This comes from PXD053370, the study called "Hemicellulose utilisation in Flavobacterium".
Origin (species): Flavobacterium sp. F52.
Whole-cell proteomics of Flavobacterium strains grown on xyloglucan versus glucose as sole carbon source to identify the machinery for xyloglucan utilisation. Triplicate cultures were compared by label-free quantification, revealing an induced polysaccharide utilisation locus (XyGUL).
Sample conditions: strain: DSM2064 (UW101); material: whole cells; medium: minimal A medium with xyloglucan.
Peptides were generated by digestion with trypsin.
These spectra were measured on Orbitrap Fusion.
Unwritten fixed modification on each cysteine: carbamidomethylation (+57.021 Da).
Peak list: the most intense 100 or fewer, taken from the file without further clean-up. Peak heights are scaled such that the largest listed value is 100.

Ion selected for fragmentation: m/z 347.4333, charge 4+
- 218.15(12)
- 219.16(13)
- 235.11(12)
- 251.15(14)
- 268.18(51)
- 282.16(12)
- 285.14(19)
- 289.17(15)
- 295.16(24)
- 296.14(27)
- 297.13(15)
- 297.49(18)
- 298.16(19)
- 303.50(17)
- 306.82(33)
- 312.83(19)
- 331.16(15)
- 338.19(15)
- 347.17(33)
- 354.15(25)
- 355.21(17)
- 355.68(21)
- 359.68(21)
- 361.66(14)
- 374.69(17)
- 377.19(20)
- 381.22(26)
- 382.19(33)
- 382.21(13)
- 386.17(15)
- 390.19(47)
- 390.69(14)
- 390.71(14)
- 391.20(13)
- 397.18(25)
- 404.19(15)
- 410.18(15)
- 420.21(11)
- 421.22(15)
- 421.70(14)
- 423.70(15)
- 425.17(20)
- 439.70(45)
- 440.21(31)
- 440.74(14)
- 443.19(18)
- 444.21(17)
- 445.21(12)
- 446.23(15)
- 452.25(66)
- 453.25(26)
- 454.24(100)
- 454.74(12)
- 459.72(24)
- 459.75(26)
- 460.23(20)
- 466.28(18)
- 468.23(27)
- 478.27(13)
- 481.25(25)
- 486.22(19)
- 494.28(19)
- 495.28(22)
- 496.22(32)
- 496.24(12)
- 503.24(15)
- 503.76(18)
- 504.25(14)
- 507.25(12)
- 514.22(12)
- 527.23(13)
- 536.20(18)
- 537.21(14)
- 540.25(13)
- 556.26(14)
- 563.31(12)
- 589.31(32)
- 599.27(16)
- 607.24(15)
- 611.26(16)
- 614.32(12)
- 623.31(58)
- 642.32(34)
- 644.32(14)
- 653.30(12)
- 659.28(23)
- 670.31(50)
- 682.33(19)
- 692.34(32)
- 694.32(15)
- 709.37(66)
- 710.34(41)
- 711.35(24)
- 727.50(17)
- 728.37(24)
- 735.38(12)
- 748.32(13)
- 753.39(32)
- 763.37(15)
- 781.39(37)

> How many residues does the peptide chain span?
12 residues long.

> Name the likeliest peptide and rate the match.
KRPEESAHAYAK
Match probability: 99%

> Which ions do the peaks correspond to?
218.15 (y2) | 268.18 (b2-NH3) | 355.68 (b6-NH3^2) | 381.22 (y3) | 390.71 (b7-H2O^2) | 420.21 (y11^3) | 452.25 (y4) | 453.25 (y4+i) | 459.72 (b8-NH3^2) | 460.23 (b8-NH3^2+i) | 468.23 (b8^2) | 494.28 (b4-NH3) | 503.24 (y9^2) | 503.76 (b9^2) | 504.25 (b9^2+i) | 589.31 (y5) | 623.31 (b5-NH3) | 709.37 (b6-H2O) | 710.34 (b6-NH3) | 711.35 (b6-NH3+i) | 781.39 (b7-NH3)